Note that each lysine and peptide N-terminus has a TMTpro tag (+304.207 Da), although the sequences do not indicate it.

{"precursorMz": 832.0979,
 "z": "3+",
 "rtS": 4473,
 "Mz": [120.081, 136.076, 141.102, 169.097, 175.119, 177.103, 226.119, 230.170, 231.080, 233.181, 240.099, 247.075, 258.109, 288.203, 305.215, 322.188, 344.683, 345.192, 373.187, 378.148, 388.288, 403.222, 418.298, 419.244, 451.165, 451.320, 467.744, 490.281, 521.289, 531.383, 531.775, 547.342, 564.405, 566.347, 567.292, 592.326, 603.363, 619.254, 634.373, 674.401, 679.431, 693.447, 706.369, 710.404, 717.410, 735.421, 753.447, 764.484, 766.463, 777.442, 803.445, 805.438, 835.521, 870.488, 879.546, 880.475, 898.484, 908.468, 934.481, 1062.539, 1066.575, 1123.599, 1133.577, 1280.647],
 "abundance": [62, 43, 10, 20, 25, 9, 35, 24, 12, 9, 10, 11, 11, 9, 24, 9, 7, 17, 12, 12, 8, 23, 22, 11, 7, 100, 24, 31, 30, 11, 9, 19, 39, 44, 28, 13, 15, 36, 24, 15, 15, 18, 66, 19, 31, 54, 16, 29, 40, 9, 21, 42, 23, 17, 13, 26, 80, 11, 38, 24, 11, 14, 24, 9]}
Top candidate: N(deam)ATNVEQAFMTM(ox)AAEIK [0.70]; or N(deam)ATNVEQAFM(ox)TMAAEIK [0.25]
The site of the modification is ambiguous.
Peak assignments, taking the likeliest candidate: y1 = 451.320; b4 = 706.369; imm(F) = 120.081; b5 = 805.438; y2 = 564.405; b6 = 934.481; y4 = 764.484; b8 = 1133.577; tag ion = 305.215; b7 = 1062.539; y5 = 835.521; y3 = 693.447; b3 = 592.326; y7-17 = 1066.575; b9 = 1280.647; a5 = 777.442; MTM(ox)A internal = 451.165

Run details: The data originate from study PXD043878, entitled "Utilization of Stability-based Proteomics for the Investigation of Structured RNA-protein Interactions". The sample was sourced from Homo sapiens. Experimental condition: strain: LNCaP; material: nuclear lysate. Protease used: trypsin. The instrument was Orbitrap Exploris 480, and the fragmentation method was HCD.